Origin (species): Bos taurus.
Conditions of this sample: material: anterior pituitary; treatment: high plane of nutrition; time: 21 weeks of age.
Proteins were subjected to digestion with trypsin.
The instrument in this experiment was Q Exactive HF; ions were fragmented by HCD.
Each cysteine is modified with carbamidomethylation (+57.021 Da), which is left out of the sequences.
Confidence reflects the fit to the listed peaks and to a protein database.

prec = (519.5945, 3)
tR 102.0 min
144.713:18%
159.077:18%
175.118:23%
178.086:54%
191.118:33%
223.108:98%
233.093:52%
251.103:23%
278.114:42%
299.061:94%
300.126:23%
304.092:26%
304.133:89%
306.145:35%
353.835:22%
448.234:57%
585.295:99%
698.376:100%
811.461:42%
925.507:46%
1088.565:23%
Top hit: YSAFYNLLHCLR
Confidence in the match: almost certain
Calculated mass: 1555.7606 Da | Share of listed intensity explained: 73% | Cleavages seen: 8 of 11 | Measured neutral mass: 1555.762 Da
Fragment matches:
144.713:18% (?)
159.077:18% (internal SA)
175.118:23% (y1)
178.086:54% (?)
191.118:33% (?)
223.108:98% (a2)
233.093:52% (b2-H2O)
251.103:23% (b2)
278.114:42% (internal YN)
299.061:94% (?)
300.126:23% (?)
304.092:26% (?)
304.133:89% (b3-H2O)
306.145:35% (internal SAF)
353.835:22% (?)
448.234:57% (y3)
585.295:99% (y4)
698.376:100% (y5)
811.461:42% (y6)
925.507:46% (y7)
1088.565:23% (y8)